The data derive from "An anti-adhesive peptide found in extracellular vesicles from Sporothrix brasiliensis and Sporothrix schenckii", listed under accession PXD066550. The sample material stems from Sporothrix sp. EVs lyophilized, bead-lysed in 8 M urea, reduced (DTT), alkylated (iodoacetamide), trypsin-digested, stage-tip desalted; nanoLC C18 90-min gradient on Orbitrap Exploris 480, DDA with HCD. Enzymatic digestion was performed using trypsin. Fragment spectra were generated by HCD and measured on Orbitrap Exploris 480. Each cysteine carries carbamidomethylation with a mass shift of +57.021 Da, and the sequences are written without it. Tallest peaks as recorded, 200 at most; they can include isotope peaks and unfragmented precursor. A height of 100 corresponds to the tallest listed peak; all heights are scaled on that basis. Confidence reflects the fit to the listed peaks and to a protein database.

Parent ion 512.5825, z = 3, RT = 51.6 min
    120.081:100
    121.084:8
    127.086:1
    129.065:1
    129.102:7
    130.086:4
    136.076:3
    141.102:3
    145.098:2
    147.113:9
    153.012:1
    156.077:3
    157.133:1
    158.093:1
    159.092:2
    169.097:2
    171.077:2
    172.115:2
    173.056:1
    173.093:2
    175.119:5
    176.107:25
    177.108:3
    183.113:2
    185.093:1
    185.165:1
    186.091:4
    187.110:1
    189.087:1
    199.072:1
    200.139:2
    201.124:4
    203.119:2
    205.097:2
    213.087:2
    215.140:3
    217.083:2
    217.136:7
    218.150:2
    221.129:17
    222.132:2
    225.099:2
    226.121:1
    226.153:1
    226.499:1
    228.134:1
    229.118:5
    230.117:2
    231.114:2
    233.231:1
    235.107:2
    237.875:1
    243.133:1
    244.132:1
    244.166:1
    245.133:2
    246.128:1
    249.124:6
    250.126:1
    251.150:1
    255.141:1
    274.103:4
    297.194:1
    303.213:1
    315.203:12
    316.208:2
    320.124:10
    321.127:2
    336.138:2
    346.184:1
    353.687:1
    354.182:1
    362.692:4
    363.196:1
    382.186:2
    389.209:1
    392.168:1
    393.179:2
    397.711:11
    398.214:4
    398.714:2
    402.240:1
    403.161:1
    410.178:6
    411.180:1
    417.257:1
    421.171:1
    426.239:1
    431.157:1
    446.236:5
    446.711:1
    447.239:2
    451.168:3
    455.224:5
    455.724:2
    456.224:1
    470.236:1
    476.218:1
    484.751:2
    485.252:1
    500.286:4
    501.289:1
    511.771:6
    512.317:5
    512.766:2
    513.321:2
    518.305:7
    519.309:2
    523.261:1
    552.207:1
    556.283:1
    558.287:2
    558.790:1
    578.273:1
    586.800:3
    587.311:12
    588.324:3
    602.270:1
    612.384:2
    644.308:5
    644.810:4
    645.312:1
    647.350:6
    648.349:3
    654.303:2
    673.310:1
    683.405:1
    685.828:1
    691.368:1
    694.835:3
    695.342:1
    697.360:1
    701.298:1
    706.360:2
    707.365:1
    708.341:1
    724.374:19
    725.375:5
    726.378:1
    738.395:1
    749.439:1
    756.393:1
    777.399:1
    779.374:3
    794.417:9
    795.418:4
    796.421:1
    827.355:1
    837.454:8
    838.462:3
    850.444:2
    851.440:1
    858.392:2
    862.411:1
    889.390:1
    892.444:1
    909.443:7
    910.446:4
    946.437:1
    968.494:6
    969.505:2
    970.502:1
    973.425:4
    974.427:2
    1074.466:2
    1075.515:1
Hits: {"FTDGFMIHSGQPAK": "99%"}
Modifications: none
Formula: C69H102N18O20S
Calculated monoisotopic mass: 1534.7238 Da
Share of listed intensity explained: 59%
Backbone bonds with an ion: 12 of 13
Order not fixed by the main ion series: G10-Q11
Ions assigned: {"147.113": "y1 +K", "218.150": "y2 +A", "315.203": "y3 +P", "500.286": "y5 +GQ", "587.311": "y6 +S", "724.374": "y7 +H", "362.692": "y7(2+)", "837.454": "y8 +I", "968.494": "y9 +M", "484.751": "y9(2+)", "558.287": "y10(2+) +F", "586.800": "y11(2+) +G", "644.308": "y12(2+) +D", "694.835": "y13(2+) +T", "249.124": "b2 +FT", "421.171": "b4 +DG", "129.102": "y1-18", "130.086": "y1-17", "200.139": "y2-18", "201.124": "y2-17", "297.194": "y3-18", "426.239": "y4-17", "706.360": "y7-18", "353.687": "y7-18(2+)", "354.182": "y7-17(2+)", "685.828": "y13-18(2+)", "231.114": "b2-18", "403.161": "b4-18", "602.270": "b11-18(2+)", "221.129": "a2", "393.179": "a4", "141.102": "int(PA-28)", "169.097": "int(PA)", "173.056": "int(DG)", "189.087": "int(TD-28)", "199.072": "int(TD-18)", "205.097": "int(GF)", "217.083": "int(TD)", "217.136": "int(MI-28)", "225.099": "int(HS)", "226.121": "int(QP)", "245.133": "int(MI)", "251.150": "int(IH)", "274.103": "int(TDG)", "320.124": "int(DGF)", "336.138": "int(GFM)", "410.178": "int(HSGQ)", "451.168": "int(DGFM)", "120.081": "Imm-F", "121.084": "Imm-F iso1", "222.132": "a2 iso1", "250.126": "b2 iso1", "316.208": "y3 iso1", "321.127": "int(DGF) iso1", "363.196": "y7(2+) iso1", "411.180": "int(HSGQ) iso1", "485.252": "y9(2+) iso1", "501.289": "y5 iso1", "558.790": "y10(2+) iso1", "644.810": "y12(2+) iso1", "645.312": "y12(2+) iso2", "695.342": "y13(2+) iso1", "707.365": "y7-18 iso1", "725.375": "y7 iso1", "726.378": "y7 iso2", "838.462": "y8 iso1", "969.505": "y9 iso1", "970.502": "y9 iso2"}